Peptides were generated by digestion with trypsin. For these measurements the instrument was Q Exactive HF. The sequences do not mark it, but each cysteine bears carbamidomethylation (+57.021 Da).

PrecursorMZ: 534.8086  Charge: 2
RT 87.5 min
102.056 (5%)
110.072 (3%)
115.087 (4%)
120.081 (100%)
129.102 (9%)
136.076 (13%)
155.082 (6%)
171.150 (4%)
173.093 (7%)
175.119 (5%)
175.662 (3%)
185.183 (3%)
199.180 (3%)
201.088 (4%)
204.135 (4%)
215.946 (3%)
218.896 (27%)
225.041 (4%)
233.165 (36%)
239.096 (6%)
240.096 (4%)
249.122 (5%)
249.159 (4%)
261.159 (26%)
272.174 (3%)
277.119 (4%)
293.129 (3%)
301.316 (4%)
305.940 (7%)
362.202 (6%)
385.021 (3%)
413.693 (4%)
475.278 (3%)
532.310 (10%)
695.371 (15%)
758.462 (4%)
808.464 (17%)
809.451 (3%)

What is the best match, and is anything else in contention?
FLLYGLTGGK (99%)

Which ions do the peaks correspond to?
[(204.135, "y2"), (362.202, "y4"), (532.310, "y6"), (695.371, "y7"), (261.159, "b2"), (808.464, "b7"), (129.102, "y1-H2O"), (233.165, "a2"), (120.081, "imm. F"), (136.076, "imm. Y")]

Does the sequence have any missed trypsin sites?
None.

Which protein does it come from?
Tenascin XB (Tnxb, A0A5F8MPH8), residues 3631 to 3640; it is shared, with other genes numbering 1.

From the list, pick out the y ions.
y2, y4, y6 and y7.

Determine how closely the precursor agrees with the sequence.
Theoretical m/z 534.8080; mass error +1.0 ppm.